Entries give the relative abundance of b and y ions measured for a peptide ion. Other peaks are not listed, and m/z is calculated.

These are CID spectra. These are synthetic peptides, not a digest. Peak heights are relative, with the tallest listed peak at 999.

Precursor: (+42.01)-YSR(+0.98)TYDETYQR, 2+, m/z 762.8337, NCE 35
[
> 293.113 80 b2+
> 303.178 280 y2+
> 415.172 60 b6++
> 450.198 110 b3+
> 466.241 679 y3+
> 487.714 20 y7++
> 551.246 330 b4+
> 567.289 509 y4+
> 616.781 300 y9++
> 660.297 480 y10++
> 675.778 40 b10++
> 696.331 839 y5+
> 714.309 999 b5+
> 811.358 659 y6+
> 829.336 60 b6+
> 958.379 220 b7+
> 974.421 430 y7+
> 1059.427 300 b8+
> 1075.469 470 y8+
> 1222.490 50 b9+
> 1232.554 20 y9+
> 1350.548 70 b10+
]

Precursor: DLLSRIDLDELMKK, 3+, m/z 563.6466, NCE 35
[
> 229.118 80 b2+
> 260.170 20 y4++
> 324.691 20 y5++
> 342.202 10 b3+
> 382.205 20 y6++
> 406.248 30 y3+
> 438.747 110 y7++
> 519.332 60 y4+
> 552.802 30 y9++
> 585.336 30 b5+
> 630.853 30 y10++
> 648.375 40 y5+
> 674.369 350 y11++
> 698.420 10 b6+
> 730.911 999 y12++
> 763.402 50 y6+
> 813.446 80 b7+
> 876.486 20 y7+
> 991.513 10 y8+
> 1041.557 20 b9+
]

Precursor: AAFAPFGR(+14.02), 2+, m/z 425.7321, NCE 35
[
> 143.081 40 b2+
> 245.642 120 y4++
> 246.156 20 y2+
> 290.150 180 b3+
> 354.695 599 y6++
> 361.187 689 b4+
> 390.214 10 y7++
> 393.224 10 y3+
> 490.277 999 y4+
> 561.314 210 y5+
> 708.383 230 y6+
]

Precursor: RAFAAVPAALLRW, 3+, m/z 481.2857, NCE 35
[
> 188.111 160 b3++
> 205.097 220 y1+
> 294.187 10 y4++
> 308.682 80 b6++
> 329.705 20 y5++
> 357.208 40 b7++
> 361.198 60 y2+
> 392.727 100 b8++
> 413.750 999 y7++
> 428.245 200 b9++
> 446.251 20 b4+
> 463.285 190 y8++
> 474.282 80 y3+
> 517.288 100 b5+
> 541.329 120 b11++
> 587.366 110 y4+
> 607.856 30 y11++
> 616.357 509 b6+
> 619.380 969 b12++
> 643.374 20 y12++
> 658.404 60 y5+
> 729.441 20 y6+
> 784.446 10 b8+
> 826.493 90 y7+
> 855.484 30 b9+
]

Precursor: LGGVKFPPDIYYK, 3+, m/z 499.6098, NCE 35
[
> 171.113 50 b2+
> 228.134 20 b3+
> 293.665 20 y4++
> 310.176 20 y2+
> 327.203 30 b4+
> 350.213 110 b7++
> 398.739 30 b8++
> 399.705 20 y6++
> 448.232 230 y7++
> 455.298 20 b5+
> 456.253 60 b9++
> 473.239 80 y3+
> 521.766 30 y8++
> 585.813 80 y9++
> 586.324 130 y4+
> 602.366 140 b6+
> 635.348 20 y10++
> 663.858 639 y11++
> 692.369 999 y12++
> 699.419 40 b7+
> 701.350 80 y5+
> 798.403 190 y6+
> 895.456 50 y7+
> 911.499 30 b9+
> 1042.524 20 y8+
]

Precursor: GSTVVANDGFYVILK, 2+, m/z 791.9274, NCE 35
[
> 260.197 70 y2+
> 345.177 90 b4+
> 373.281 220 y3+
> 444.245 160 b5+
> 472.349 130 y4+
> 515.282 100 b6+
> 619.843 50 y11++
> 629.325 40 b7+
> 635.413 170 y5+
> 669.377 90 y12++
> 719.901 60 y13++
> 744.352 90 b8+
> 763.417 50 y14++
> 782.481 190 y6+
> 839.503 250 y7+
> 948.442 50 b10+
> 954.529 210 y8+
> 1068.572 569 y9+
> 1111.505 70 b11+
> 1139.609 999 y10+
> 1210.574 170 b12+
> 1238.678 529 y11+
> 1323.658 150 b13+
> 1337.746 20 y12+
> 1436.742 80 b14+
]

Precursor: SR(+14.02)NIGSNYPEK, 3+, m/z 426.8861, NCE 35
[
> 129.582 40 b2++
> 138.581 20 y2++
> 147.113 140 y1+
> 186.603 30 b3++
> 187.108 40 y3++
> 243.145 170 b4++
> 258.156 320 b2+
> 268.639 30 y4++
> 271.656 420 b5++
> 276.155 160 y2+
> 315.172 230 b6++
> 325.661 390 y5++
> 369.177 350 y6++
> 372.199 430 b3+
> 373.208 999 y3+
> 397.688 310 y7++
> 454.230 490 y8++
> 485.283 270 b4+
> 502.251 80 b9++
> 511.251 190 y9++
> 536.271 400 y4+
> 542.305 200 b5+
> 566.773 310 b10++
> 629.337 70 b6+
> 650.314 240 y5+
> 737.346 280 y6+
> 743.379 20 b7+
> 794.368 220 y7+
> 906.443 10 b8+
]

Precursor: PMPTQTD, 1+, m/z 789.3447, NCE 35
[
> 363.151 30 y3+
> 427.201 20 b4+
> 555.260 100 b5+
> 561.251 999 y5+
> 656.307 90 b6+
> 692.292 50 y6+
]

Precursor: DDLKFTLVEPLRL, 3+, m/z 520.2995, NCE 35
[
> 201.147 20 y3++
> 231.061 30 b2+
> 249.674 210 y4++
> 288.203 60 y2+
> 314.195 100 y5++
> 344.145 40 b3+
> 363.729 190 y6++
> 401.287 50 y3+
> 417.224 50 b7++
> 420.271 30 y7++
> 466.758 450 b8++
> 470.795 80 y8++
> 472.240 40 b4+
> 498.340 999 y4+
> 531.279 140 b9++
> 544.329 10 y9++
> 608.377 50 y10++
> 619.309 20 b5+
> 627.382 420 y5+
> 664.919 80 y11++
> 714.398 40 b12++
> 720.356 50 b6+
> 726.451 80 y6+
> 833.440 410 b7+
> 932.509 140 b8+
> 940.583 10 y8+
> 1061.551 70 b9+
]

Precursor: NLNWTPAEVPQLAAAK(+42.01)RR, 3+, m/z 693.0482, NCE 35
[
> 228.134 60 b2+
> 342.177 30 b3+
> 501.326 20 y3+
> 526.820 10 y9++
> 528.257 250 b4+
> 572.363 20 y4+
> 576.354 20 y10++
> 629.304 160 b5+
> 640.875 30 y11++
> 676.394 40 y12++
> 724.920 999 y13++
> 726.357 30 b6+
> 775.444 769 y14++
> 868.484 539 y15++
> 925.505 699 y16++
> 926.437 60 b8+
> 952.013 10 b17++
]

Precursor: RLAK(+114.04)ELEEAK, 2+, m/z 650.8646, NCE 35
[
> 218.150 260 y2+
> 270.192 30 b2+
> 341.230 100 b3+
> 347.193 110 y3+
> 356.709 30 b5++
> 413.251 20 b6++
> 476.235 100 y4+
> 477.772 50 b7++
> 480.753 20 y7++
> 516.272 10 y8++
> 542.293 100 b8++
> 572.814 20 y9++
> 577.812 120 b9++
> 583.367 140 b4+
> 589.319 200 y5+
> 712.410 310 b5+
> 718.362 60 y6+
> 825.494 210 b6+
> 954.537 529 b7+
> 960.500 30 y7+
> 1031.537 30 y8+
> 1083.579 999 b8+
> 1144.621 30 y9+
> 1154.616 569 b9+
]

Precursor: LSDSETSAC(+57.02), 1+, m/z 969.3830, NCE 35
[
> 316.150 26 b3+
> 403.182 53 b4+
> 438.165 184 y4+
> 532.225 118 b5+
> 633.273 342 b6+
> 654.240 131 y6+
> 720.305 368 b7+
> 769.267 39 y7+
> 791.342 999 b8+
> 856.299 26 y8+
]

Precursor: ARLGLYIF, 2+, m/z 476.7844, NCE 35
[
> 166.086 410 y1+
> 279.170 150 y2+
> 337.703 40 b6++
> 341.230 20 b3+
> 394.245 769 b7++
> 398.251 20 b4+
> 441.266 20 y7++
> 442.234 190 y3+
> 511.335 260 b5+
> 674.398 410 b6+
> 787.482 999 b7+
]